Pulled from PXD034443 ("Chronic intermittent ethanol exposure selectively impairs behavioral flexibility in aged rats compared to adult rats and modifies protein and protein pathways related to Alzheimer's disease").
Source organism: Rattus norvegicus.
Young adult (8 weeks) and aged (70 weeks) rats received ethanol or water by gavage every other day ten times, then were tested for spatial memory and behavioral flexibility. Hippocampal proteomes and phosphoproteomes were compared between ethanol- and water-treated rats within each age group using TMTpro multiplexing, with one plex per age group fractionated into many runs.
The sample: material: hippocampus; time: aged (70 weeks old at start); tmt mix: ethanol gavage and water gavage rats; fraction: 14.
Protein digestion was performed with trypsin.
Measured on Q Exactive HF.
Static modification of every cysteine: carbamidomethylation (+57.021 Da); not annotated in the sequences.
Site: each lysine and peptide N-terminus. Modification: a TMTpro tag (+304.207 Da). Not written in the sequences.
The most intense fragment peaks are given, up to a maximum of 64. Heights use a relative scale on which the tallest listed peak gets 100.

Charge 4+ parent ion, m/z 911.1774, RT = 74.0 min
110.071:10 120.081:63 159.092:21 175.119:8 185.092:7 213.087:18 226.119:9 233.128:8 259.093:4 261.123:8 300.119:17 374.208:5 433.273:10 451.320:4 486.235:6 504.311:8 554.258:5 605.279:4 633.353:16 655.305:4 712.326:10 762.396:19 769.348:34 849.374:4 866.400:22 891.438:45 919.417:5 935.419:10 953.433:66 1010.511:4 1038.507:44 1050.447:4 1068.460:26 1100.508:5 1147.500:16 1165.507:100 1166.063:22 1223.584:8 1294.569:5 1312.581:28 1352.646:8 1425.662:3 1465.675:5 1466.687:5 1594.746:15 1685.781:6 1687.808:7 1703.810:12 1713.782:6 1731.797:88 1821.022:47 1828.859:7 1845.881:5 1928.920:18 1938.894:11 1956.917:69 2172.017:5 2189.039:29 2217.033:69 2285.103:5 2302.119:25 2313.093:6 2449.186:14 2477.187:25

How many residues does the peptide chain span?
Its length is 28 residues.

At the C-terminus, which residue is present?
Arginine, R.

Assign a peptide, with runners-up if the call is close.
QAEEEFWQNQHPQPYIFPDSPGGTSYER, 99%

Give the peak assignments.
- 1165.507: y11
- 1731.797: b11
- 1956.917: b13
- 2217.033: b15
- 953.433: y9
- 120.081: Imm-F
- 891.438: b5
- 1038.507: b6
- 769.348: y7
- 2189.039: a15
- 1312.581: y12
- 1068.460: y10
- 2477.187: b17
- 866.400: y8
- 159.092: Imm-W
- 762.396: b4
- 213.087: PD internal
- 1928.920: a13
- 300.119: PDS internal
- 1147.500: y11-H2O
- 633.353: b3
- 1594.746: b10
- 2449.186: a17
- 1703.810: a11
- 1938.894: b13-H2O
- 712.326: y6
- 935.419: y9-H2O
- 433.273: b1
- 110.071: Imm-H
- 226.119: PQ internal
- 175.119: y1
- 233.128: PY-CO internal
- 1352.646: b8
- 504.311: b2
- 261.123: PY internal
- 1828.859: b12
- 185.092: SP internal
- 1713.782: b11-H2O
- 2313.093: b16-NH3
- 1685.781: y15
- 486.235: PQPY internal
- 374.208: PYI internal
- 1466.687: b9
- 554.258: y4
- 1294.569: y12-H2O
- 1100.508: b15-NH3^2+
- 655.305: y5
- 1050.447: y10-H2O
- 1010.511: a6
- 849.374: y8-NH3
- 259.093: EE internal
- 1425.662: y13